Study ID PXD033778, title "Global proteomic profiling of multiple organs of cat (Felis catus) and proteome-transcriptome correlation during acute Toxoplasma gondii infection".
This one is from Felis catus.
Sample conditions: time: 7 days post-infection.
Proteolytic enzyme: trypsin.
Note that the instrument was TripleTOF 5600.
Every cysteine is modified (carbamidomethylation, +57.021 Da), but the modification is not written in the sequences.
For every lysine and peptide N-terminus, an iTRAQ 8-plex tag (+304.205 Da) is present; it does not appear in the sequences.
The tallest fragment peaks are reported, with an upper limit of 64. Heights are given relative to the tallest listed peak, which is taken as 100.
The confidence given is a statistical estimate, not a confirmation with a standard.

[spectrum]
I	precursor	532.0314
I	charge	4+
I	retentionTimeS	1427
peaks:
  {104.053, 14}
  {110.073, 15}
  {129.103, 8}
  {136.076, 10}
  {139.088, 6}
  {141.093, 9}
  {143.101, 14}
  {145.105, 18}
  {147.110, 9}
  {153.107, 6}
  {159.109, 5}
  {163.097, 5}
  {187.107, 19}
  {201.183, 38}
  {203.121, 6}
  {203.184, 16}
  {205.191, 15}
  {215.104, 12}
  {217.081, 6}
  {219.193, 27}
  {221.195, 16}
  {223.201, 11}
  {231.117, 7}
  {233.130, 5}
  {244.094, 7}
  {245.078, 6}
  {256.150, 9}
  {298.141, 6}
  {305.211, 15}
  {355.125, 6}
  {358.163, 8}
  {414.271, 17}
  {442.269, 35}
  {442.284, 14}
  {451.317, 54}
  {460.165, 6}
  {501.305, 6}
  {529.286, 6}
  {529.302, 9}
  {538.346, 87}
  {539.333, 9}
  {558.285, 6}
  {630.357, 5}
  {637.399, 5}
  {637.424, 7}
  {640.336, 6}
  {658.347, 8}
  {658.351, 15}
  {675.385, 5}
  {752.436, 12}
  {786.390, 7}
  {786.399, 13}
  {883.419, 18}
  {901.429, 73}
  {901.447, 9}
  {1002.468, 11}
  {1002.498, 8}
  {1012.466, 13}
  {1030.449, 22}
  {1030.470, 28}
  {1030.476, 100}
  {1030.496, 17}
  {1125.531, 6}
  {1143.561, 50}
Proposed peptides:
1. HSEQDELMVDVSK: 99%
Formula: C76[13C]14H149N23[15N]2O31S
Monoisotopic mass: 2124.0982 Da
Share of listed intensity explained: 62%
Bond coverage: 11 of 12
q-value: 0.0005
From protein: SH3 domain-containing protein (MIA2, A0ABI7WZ61)
Protein positions: 765-777
Organism: Felis catus
Ions assigned:
m/z 1030.476: b6
m/z 538.346: y2
m/z 901.429: b5
m/z 451.317: y1
m/z 1143.561: b7
m/z 442.269: b1
m/z 187.107: int VS
m/z 883.419: b5-H2O
m/z 414.271: a1
m/z 305.211: intact tag
m/z 110.073: Imm-H
m/z 104.053: Imm-M
m/z 1012.466: b6-H2O
m/z 786.399: b4
m/z 215.104: int VD
m/z 752.436: y4
m/z 529.302: b2
m/z 256.150: b2-H2O 2+
m/z 658.347: b3
m/z 358.163: int DEL
m/z 637.424: y3
m/z 244.094: int QD
m/z 231.117: int MV
m/z 245.078: int DE
m/z 460.165: int SEQD
m/z 203.121: int MV-CO
m/z 1125.531: b7-H2O
m/z 640.336: b3-H2O
m/z 501.305: a2
m/z 217.081: int SE
m/z 630.357: a3